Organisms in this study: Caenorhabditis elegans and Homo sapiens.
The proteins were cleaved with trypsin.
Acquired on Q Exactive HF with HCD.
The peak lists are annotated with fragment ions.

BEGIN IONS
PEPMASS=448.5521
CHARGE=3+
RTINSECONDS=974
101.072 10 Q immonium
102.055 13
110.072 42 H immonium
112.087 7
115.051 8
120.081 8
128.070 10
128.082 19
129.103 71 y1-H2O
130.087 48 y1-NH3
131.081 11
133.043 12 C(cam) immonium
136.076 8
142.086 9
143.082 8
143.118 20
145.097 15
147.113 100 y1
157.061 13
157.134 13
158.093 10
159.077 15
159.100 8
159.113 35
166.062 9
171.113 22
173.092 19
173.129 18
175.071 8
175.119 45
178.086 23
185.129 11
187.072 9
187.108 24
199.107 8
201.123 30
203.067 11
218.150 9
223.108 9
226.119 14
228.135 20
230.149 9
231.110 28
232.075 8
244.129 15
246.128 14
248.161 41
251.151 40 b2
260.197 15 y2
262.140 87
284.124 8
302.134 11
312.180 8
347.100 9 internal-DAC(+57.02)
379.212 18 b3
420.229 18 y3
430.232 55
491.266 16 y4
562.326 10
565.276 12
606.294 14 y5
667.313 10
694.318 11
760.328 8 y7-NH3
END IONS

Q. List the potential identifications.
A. LHQSTGNDAC(+57.02)IK
Assignment confidence: 0.99

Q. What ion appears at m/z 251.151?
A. It is b2 at m/z 251.151: the first 2 residues (LH), charge 1+.

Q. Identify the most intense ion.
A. m/z 147.113: y1, the last residue (K), charge 1+.